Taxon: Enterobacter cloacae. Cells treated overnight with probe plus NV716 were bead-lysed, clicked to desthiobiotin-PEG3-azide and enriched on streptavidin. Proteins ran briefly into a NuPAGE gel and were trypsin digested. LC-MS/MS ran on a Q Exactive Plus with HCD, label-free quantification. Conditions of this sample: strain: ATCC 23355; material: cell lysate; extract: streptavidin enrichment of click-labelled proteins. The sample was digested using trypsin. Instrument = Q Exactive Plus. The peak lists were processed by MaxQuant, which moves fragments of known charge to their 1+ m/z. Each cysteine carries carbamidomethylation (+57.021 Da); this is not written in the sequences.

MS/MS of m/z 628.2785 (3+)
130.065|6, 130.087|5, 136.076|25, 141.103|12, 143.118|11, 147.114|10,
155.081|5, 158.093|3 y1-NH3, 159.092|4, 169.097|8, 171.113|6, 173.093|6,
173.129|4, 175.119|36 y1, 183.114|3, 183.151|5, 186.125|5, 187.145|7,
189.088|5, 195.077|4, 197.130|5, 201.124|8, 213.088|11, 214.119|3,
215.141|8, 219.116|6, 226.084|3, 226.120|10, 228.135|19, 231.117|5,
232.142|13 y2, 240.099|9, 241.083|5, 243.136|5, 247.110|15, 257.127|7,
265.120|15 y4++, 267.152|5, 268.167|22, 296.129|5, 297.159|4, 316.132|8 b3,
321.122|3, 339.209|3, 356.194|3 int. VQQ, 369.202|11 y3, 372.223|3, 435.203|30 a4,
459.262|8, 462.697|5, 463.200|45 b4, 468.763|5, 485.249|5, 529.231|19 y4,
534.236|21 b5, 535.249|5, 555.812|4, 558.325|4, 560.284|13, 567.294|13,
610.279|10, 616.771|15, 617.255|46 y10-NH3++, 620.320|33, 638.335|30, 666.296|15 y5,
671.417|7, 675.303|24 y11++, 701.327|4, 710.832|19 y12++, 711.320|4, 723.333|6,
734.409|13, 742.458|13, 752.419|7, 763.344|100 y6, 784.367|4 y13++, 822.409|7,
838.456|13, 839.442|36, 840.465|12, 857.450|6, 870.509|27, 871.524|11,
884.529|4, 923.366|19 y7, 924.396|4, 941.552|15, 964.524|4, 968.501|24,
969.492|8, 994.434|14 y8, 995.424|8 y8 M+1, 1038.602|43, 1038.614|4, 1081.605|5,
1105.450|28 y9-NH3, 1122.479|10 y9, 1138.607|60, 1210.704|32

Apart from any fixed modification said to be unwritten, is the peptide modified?
Yes, it bears cyclisation to pyroglutamate on the N-terminus.

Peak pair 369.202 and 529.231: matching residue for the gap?
The distance between the peaks is 160.029, which fits the residue mass of cysteine (C) with carbamidomethylation, 160.031.

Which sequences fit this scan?
[Gln->pyro-Glu]-QGFFAVQQACPHCHGR - 0.99

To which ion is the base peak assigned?
The ion y6 accounts for m/z 763.344: the last 6 residues (PHCHGR), charge 1+.